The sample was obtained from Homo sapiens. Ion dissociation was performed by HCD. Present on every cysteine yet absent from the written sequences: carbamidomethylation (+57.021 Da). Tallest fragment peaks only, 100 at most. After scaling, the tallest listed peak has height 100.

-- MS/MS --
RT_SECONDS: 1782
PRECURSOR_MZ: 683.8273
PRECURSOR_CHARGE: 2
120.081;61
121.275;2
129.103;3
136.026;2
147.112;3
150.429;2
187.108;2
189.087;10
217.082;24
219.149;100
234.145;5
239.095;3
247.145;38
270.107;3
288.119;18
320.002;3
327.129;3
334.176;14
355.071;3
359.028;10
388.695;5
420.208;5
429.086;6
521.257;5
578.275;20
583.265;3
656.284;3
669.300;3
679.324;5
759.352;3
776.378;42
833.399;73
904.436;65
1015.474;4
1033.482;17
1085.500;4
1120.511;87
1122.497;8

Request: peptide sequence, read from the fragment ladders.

Neutral mass 1365.640 Da (precursor m/z 683.8273, 2+).

y ladder as read from the C-terminus, with water plus a proton (19.018) as the base:
y1 147.112: +128.094 = K
y2 234.145: +87.033 = S
y(n) 420.208: +186.063 = possibly W, or A + D, or E + G (order not shown)
y(n) 521.257: +101.049 = T
y(n) 578.275: +57.018 = G
y(n) 679.324: +101.049 = T
y(n) 776.378: +97.054 = P
y(n) 833.399: +57.021 = G
y(n) 904.436: +71.037 = A
y(n) 1033.482: +129.046 = E
y(n) 1120.511: +87.029 = S
End of the y ladder to MH+: 246.14 = possibly F + V (order not shown)

b ions, from the N-terminus, starting at a proton (1.007):
b2 247.145: +246.138 = possibly F + V (order not shown)
b3 334.176: +87.031 = S

The steps fix (246.138 Da)SEAGPTGT(186.063 Da)SK, where a mass stands for residues that they leave open.

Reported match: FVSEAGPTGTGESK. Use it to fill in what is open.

246.138 Da is FV, whose residues add up to 246.137.
186.063 Da is GE, whose residues add up to 186.064.
Total: 1365.641 Da calculated, 1365.640 Da from the precursor.

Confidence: 99%
Peak labels: [(120.081, "Imm-F"), (129.103, "y1-H2O"), (147.112, "y1"), (187.108, "int. VS"), (189.087, "int. SE-CO"), (217.082, "int. SE"), (219.149, "a2"), (234.145, "y2"), (247.145, "b2"), (270.107, "int. SEA-H2O"), (288.119, "int. SEA"), (334.176, "b3"), (388.695, "y8²⁺"), (420.208, "y4"), (521.257, "y5"), (578.275, "y6"), (679.324, "y7"), (759.352, "y8-NH3"), (776.378, "y8"), (833.399, "y9"), (904.436, "y10"), (1015.474, "y11-H2O"), (1033.482, "y11"), (1120.511, "y12")]